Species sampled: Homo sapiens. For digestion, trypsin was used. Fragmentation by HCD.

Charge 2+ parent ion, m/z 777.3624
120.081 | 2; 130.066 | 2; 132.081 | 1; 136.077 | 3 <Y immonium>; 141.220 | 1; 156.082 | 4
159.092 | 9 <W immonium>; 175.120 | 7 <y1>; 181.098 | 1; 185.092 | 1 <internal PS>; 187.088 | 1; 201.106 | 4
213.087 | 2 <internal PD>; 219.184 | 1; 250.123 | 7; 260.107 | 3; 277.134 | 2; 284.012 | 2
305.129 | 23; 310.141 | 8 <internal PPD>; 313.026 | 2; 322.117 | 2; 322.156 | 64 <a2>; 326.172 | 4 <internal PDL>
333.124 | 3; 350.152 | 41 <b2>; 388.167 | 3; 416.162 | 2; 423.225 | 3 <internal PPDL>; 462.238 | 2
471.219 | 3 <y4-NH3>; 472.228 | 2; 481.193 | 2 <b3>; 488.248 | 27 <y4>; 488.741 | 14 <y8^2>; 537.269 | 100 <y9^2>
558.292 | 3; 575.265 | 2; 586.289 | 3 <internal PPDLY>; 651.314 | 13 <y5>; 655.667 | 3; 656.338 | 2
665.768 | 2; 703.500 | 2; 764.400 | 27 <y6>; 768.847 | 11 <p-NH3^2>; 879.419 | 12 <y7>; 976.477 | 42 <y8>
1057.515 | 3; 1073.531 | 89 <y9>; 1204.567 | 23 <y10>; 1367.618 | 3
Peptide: WYMPPDLYPSER (firm, 99%)
Modified residues: none; Elemental formula: C73H100N16O20S; Precursor error: +5.3 ppm; Protein match: Beta-1,3-galactosyltransferase 2 (B3GALT2, O43825); Taxon: Homo sapiens; Measured neutral mass: 1552.710 Da; Order not shown by the fragments: W1-Y2, P9-E11